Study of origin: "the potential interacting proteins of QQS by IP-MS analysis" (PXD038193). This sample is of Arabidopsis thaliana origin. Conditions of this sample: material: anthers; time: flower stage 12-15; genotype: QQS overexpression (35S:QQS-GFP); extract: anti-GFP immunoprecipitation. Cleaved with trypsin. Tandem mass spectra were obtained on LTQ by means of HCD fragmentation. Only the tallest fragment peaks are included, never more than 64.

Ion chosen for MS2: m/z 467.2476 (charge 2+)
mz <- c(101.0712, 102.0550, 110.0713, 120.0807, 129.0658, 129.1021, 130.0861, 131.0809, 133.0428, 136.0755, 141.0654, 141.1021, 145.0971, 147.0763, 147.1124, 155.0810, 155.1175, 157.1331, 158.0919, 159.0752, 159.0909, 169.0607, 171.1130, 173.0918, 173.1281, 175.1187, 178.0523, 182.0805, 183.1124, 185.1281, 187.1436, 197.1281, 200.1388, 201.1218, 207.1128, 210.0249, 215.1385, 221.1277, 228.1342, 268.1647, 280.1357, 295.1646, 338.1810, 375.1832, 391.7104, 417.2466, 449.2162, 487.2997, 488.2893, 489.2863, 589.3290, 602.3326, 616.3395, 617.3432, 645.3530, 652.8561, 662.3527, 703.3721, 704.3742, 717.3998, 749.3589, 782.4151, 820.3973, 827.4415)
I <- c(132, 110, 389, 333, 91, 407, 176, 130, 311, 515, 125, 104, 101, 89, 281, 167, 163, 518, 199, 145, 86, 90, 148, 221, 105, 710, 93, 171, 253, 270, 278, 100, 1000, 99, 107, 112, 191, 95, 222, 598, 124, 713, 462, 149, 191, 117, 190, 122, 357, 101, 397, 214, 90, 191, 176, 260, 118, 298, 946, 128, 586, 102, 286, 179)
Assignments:
175.1187: y1+ +R
417.2466: y3+ +LE
589.3290: y5+ +TA
295.1646: y5++
749.3589: y6+ +C(+57.02)
375.1832: y6++
820.3973: y7+ +A
185.1281: b2+ +LA
158.0919: y1-NH3+
157.1331: a2+
102.0550: E immonium
133.0428: C(cam) immonium
Candidate: LAC(+57.02)TALER
Probability: 0.90
Mods: carbamidomethylation on C3
Formula: C38H68N12O13S
Monoisotopic mass: 932.4750 Da
Precursor mass error: +6.1 ppm
Matched intensity: 27%
Cleavages seen: 5 of 7
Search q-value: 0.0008
Measured neutral mass: 932.481 Da
Order taken from the database: T4-A5, L6-E7